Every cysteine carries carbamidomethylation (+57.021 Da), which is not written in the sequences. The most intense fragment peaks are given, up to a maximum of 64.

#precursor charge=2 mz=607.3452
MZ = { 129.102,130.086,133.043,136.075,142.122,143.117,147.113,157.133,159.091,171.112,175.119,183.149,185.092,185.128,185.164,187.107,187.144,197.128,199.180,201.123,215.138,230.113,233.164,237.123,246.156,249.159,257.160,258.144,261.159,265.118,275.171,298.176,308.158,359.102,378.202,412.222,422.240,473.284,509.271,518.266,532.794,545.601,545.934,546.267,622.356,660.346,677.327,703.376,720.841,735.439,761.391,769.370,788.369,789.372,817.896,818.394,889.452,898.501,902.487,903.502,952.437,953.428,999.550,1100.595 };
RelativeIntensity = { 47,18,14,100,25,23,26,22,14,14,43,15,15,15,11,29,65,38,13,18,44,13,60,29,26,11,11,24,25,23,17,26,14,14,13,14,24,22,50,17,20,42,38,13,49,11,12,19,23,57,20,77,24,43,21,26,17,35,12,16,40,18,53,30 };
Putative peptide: ITTYLLSFQK
Match probability: 99%
Other contenders: n/a
Modifications: none
Elemental formula: C58H92N12O16
Theoretical neutral mass: 1212.6754 Da
Error: +0.3 ppm
Explained intensity: 41%
Measured neutral mass: 1212.676 Da
Order taken from the database: none
Peak identities: 129.102: y1-H2O; 130.086: y1-NH3; 136.075: Imm-Y; 147.113: y1; 187.144: a2; 197.128: b2-H2O; 215.138: b2; 257.160: y2-H2O; 258.144: y2-NH3; 275.171: y2; 298.176: b3-H2O; 378.202: internal TYL; 422.240: y3; 509.271: y4; 622.356: y5; 735.439: y6; 898.501: y7; 999.550: y8; 1100.595: y9

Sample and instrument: The analysed material came from Phaeodactylum tricornutum. The sample: material: cells. The proteins had been digested by trypsin. The instrument used was Q Exactive Plus.